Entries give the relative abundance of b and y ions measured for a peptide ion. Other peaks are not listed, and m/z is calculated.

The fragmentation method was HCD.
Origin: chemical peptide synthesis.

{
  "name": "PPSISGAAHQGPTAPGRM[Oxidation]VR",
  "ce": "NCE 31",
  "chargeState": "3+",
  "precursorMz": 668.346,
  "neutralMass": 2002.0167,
  "peak_list": [[175.119, 22, "y1"], [195.113, 14, "b2"], [282.145, 16, "b3"], [395.229, 16, "b4"], [409.711, 4, "b9++"], [473.741, 10, "b10++"], [482.261, 5, "b5"], [502.251, 3, "b11++"], [529.282, 11, "y10++"], [593.311, 13, "y11++"], [661.841, 14, "y12++"], [697.359, 29, "y13++"], [732.878, 10, "y14++"], [761.389, 41, "y15++"], [804.905, 95, "y16++"], [818.416, 6, "b9"], [861.447, 36, "y17++"], [904.963, 83, "y18++"], [953.489, 100, "y19++"]]
}

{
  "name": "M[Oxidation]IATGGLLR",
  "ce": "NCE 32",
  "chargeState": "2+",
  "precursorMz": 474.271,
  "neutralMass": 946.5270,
  "peak_list": [[175.119, 10, "y1"], [261.127, 20, "b2"], [288.203, 3, "y2"], [308.692, 1, "y6++"], [332.164, 14, "b3"], [401.287, 1, "y3"], [433.212, 1, "b4"], [458.309, 6, "y4"], [515.330, 22, "y5"], [616.378, 42, "y6"], [687.415, 100, "y7"], [800.499, 8, "y8"]]
}

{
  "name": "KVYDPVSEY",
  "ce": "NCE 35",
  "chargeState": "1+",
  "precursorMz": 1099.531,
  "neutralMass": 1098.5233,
  "peak_list": [[182.081, 10, "y1"], [228.171, 10, "b2"], [311.124, 4, "y2"], [391.234, 21, "b3"], [398.156, 17, "y3"], [497.224, 3, "y4"], [506.261, 100, "b4"], [594.277, 74, "y5"], [603.314, 5, "b5"], [702.382, 26, "b6"], [709.304, 5, "y6"], [789.414, 11, "b7"], [918.457, 12, "b8"]]
}

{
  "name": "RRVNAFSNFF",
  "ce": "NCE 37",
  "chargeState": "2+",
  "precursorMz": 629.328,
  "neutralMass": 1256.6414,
  "peak_list": [[166.086, 36, "y1"], [299.183, 15, "b5++"], [313.155, 36, "y2"], [313.210, 3, "b2"], [372.717, 17, "b6++"], [412.278, 4, "b3"], [416.233, 29, "b7++"], [473.254, 100, "b8++"], [514.230, 3, "y4"], [546.789, 23, "b9++"], [744.426, 4, "b6"], [831.458, 9, "b7"], [945.501, 30, "b8"]]
}

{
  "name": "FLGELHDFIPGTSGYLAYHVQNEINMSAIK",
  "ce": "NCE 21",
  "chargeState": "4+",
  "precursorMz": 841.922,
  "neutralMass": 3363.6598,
  "peak_list": [[261.160, 1, "b2"], [480.235, 2, "b8++"], [536.777, 9, "b9++"], [585.303, 1, "b10++"], [664.338, 4, "b12++"], [680.007, 2, "y18+++"], [692.356, 1, "y12++"], [765.048, 100, "y21+++"], [773.888, 2, "y13++"], [809.406, 7, "y14++"], [817.896, 2, "b15++"], [865.948, 9, "y15++"], [947.480, 7, "y16++"], [959.462, 12, "b8"], [975.991, 17, "y17++"], [1019.507, 15, "y18++"], [1019.519, 15, "y9"], [1035.510, 7, "y28+++"], [1035.831, 9, "b28+++"], [1070.031, 4, "y19++"], [1072.546, 45, "b9"], [1098.541, 6, "y20++"], [1147.068, 27, "y21++"], [1147.578, 26, "y10"], [1226.620, 2, "b11"]]
}

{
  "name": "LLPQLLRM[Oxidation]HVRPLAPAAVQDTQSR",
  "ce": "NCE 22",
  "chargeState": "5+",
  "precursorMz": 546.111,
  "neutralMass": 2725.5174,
  "peak_list": [[175.119, 2, "y1"], [195.608, 1, "y3++"], [227.175, 23, "b2"], [246.132, 4, "y4++"], [262.151, 9, "y2"], [303.646, 3, "y5++"], [367.675, 17, "y6++"], [390.210, 16, "y3"], [417.209, 9, "y7++"], [452.728, 1, "y8++"], [491.257, 20, "y4"], [536.773, 2, "y10++"], [552.336, 4, "b14+++"], [559.829, 1, "b9++"], [584.687, 2, "b15+++"], [606.284, 64, "y5"], [608.366, 27, "b16+++"], [609.363, 6, "b10++"], [632.045, 100, "b17+++"], [665.068, 11, "b18+++"], [707.754, 1, "b19+++"], [734.343, 35, "y6"], [746.096, 4, "b20+++"], [828.001, 4, "b14++"], [833.411, 2, "y7"], [912.045, 9, "b16++"], [947.564, 21, "b17++"], [997.098, 2, "b18++"]]
}

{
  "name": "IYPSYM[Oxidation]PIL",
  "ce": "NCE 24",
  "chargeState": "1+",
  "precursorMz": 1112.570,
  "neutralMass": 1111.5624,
  "peak_list": [[245.186, 1, "y2"], [277.155, 1, "b2"], [342.239, 5, "y3"], [374.207, 1, "b3"], [461.239, 1, "b4"], [489.274, 15, "y4"], [624.303, 2, "b5"], [652.337, 3, "y5"], [739.370, 1, "y6"], [771.338, 53, "b6"], [836.422, 100, "y7"], [868.391, 2, "b7"], [981.475, 13, "b8"], [999.486, 4, "y8"]]
}

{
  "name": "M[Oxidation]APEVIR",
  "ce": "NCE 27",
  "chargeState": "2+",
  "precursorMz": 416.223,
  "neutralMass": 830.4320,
  "peak_list": [[175.119, 5, "y1"], [219.080, 19, "b2"], [288.203, 2, "y2"], [307.187, 42, "y5++"], [316.133, 1, "b3"], [342.706, 1, "y6++"], [387.271, 8, "y3"], [445.175, 1, "b4"], [516.314, 8, "y4"], [613.367, 100, "y5"], [684.404, 8, "y6"]]
}

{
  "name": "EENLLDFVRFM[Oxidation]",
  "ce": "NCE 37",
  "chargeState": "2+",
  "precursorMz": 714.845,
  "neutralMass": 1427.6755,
  "peak_list": [[166.053, 16, "y1"], [259.092, 35, "b2"], [313.122, 14, "y2"], [373.135, 53, "b3"], [469.223, 29, "y3"], [486.219, 11, "b4"], [568.291, 22, "y4"], [715.360, 54, "y5"], [830.387, 100, "y6"], [943.471, 73, "y7"], [1056.555, 9, "y8"], [1116.568, 4, "b9"], [1170.598, 7, "y9"]]
}

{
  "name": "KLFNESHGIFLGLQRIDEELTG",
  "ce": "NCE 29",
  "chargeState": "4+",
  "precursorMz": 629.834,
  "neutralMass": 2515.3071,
  "peak_list": [[177.087, 71, "y2"], [242.186, 6, "b2"], [286.149, 2, "b7+++"], [290.171, 3, "y3"], [428.719, 4, "b7++"], [457.230, 18, "b8++"], [513.772, 21, "b9++"], [580.990, 3, "b15+++"], [587.306, 29, "b10++"], [587.309, 29, "y10++"], [615.820, 2, "y11++"], [618.684, 6, "b16+++"], [632.340, 3, "b5"], [643.848, 20, "b11++"], [657.027, 10, "b17+++"], [672.359, 15, "b12++"], [672.362, 15, "y12++"], [700.041, 35, "b18+++"], [719.372, 6, "b6"], [728.901, 7, "b13++"], [743.055, 100, "b19+++"], [780.750, 7, "b20+++"], [792.930, 5, "b14++"], [856.431, 4, "b7"], [870.981, 4, "b15++"], [927.523, 4, "b16++"], [985.036, 5, "b17++"], [1026.537, 4, "b9"], [1049.558, 11, "b18++"], [1114.079, 54, "b19++"]]
}

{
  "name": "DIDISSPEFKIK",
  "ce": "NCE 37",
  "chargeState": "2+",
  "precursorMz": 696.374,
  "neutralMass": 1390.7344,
  "peak_list": [[147.113, 9, "y1"], [229.118, 90, "b2"], [260.197, 12, "y2"], [344.145, 100, "b3"], [381.231, 6, "y6++"], [388.292, 19, "y3"], [424.747, 1, "y7++"], [457.229, 3, "b4"], [468.263, 1, "y8++"], [524.805, 1, "y9++"], [535.360, 23, "y4"], [544.261, 2, "b5"], [582.319, 1, "y10++"], [664.403, 4, "y5"], [761.456, 36, "y6"], [848.488, 18, "y7"], [935.520, 40, "y8"], [1048.604, 8, "y9"], [1163.631, 13, "y10"], [1245.636, 1, "b11"]]
}